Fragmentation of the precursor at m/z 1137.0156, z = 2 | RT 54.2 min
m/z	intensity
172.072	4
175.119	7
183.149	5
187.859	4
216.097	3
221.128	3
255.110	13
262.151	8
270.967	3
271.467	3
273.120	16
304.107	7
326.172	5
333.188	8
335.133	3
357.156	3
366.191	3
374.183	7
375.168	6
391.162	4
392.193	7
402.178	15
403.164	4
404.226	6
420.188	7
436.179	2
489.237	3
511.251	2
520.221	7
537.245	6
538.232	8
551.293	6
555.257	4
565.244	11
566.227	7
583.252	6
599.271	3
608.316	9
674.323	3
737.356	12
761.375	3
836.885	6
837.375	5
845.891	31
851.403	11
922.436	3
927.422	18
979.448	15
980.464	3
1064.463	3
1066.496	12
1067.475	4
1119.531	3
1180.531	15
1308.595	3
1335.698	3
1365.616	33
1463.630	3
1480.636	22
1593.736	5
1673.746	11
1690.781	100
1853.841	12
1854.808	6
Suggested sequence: GNTFYPIDGQNSGANEGFAASR
Match probability: 99%
PTMs: none; Chemical formula: C97H141N29O35; Calculated mass: 2272.0145 Da; Intensity explained: 79%; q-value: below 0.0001; Precursor neutral mass: 2272.017 Da
Ions assigned:
b2: 172.072
y1: 175.119
internal NT: 216.097
b3-H2O: 255.110
y2: 262.151
b3: 273.120
internal PID: 326.172
y3: 333.188
a4: 392.193
b4-H2O: 402.178
b4-NH3: 403.164
y4: 404.226
b4: 420.188
internal YPID: 489.237
internal PIDGQ: 511.251
y5: 551.293
a5: 555.257
b5-H2O: 565.244
b5-NH3: 566.227
b5: 583.252
y6: 608.316
y7: 737.356
y17-H2O++: 836.885
y17-NH3++: 837.375
y17++: 845.891
y8: 851.403
y9: 922.436
y18++: 927.422
y11: 1066.496
y12: 1180.531
y13: 1308.595
y14: 1365.616
y15-NH3: 1463.630
y15: 1480.636
y16: 1593.736
y17-NH3: 1673.746
y17: 1690.781
y18: 1853.841

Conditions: The sample is from Maribacter sp. MAR_2009_72. Recorded for this sample: strain: MAR_2009_72 (DSM 29384); material: cells; medium: HaHa_100V with 0.3 g/L casamino acids; treatment: galactose; dose: 2 g/L; time: harvest at OD600 0.25. Digestion of the proteins employed trypsin. For these measurements the instrument was Q Exactive HF and fragmentation was done by HCD.